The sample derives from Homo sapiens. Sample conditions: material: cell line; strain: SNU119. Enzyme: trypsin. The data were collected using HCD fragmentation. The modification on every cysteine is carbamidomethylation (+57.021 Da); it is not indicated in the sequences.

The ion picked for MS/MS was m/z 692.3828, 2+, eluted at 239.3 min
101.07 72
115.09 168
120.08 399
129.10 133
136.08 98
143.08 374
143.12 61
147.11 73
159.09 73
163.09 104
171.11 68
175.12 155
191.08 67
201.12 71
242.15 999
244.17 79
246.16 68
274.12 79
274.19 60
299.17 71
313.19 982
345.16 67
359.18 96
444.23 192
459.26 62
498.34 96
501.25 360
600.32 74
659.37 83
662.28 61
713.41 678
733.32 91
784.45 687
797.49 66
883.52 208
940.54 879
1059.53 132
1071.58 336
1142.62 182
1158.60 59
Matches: {"(+43.01)-VVAMGVAPWGVVR": 0.99}
Modified residues: carbamylation on the N-terminus; Molecular formula: C63H102N18O15S; Precursor mass error: +1.3 ppm; Protein match: Transient receptor potential cation channel subfamily M member 4 (TRPM4, Q8TD43); Position in protein: 183-195; Observed mass: 1382.751 Da; Order not shown by the fragments: P8-V11
Ion assignments:
101.07 72 ?
115.09 168 a1
120.08 399 ?
129.10 133 ?
136.08 98 ?
143.08 374 b1
143.12 61 int(VA-CO)
147.11 73 ?
159.09 73 imm(W)
163.09 104 ?
171.11 68 int(VA)
175.12 155 y1
191.08 67 ?
201.12 71 ?
242.15 999 b2
244.17 79 ?
246.16 68 ?
274.12 79 ?
274.19 60 y2
299.17 71 ?
313.19 982 b3
345.16 67 ?
359.18 96 int(VAMG)
444.23 192 b4
459.26 62 ?
498.34 96 ?
501.25 360 b5
600.32 74 b6
659.37 83 ?
662.28 61 ?
713.41 678 y6
733.32 91 ?
784.45 687 y7
797.49 66 ?
883.52 208 y8
940.54 879 y9
1059.53 132 ?
1071.58 336 y10
1142.62 182 y11
1158.60 59 ?